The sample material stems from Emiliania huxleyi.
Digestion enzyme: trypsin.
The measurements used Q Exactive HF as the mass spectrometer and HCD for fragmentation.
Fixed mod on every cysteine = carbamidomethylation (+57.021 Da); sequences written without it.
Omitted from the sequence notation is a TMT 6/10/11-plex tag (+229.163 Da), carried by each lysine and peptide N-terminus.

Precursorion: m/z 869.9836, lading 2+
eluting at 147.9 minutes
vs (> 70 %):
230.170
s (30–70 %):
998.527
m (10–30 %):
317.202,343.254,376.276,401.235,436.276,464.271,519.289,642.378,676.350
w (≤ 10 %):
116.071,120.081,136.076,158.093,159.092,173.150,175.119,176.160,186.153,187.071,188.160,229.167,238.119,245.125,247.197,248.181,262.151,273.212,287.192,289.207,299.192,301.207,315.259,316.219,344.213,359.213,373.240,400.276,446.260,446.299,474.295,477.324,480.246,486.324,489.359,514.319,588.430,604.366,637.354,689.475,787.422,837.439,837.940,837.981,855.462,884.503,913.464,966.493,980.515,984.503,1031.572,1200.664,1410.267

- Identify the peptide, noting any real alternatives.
  NGLQIEFACTK
ID confidence: 99%

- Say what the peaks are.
    120.081 imm. F
  230.170 tag ion
  316.219 a1
  344.213 b1
  373.240 a2
  376.276 y1
  401.235 b2
  477.324 y2
  486.324 a3
  514.319 b3
  637.354 y3
  642.378 b4
  855.462 y5
  884.503 b6
  966.493 y6-H2O
  984.503 y6
  1031.572 b7

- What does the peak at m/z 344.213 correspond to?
  The m/z 344.213 peak is b1, meaning the first residue (N), charge 1+.

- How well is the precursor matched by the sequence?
  The calculated m/z is 869.9817, so the error is +2.1 ppm.

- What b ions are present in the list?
  b1, b2, b3, b4, b6 and b7.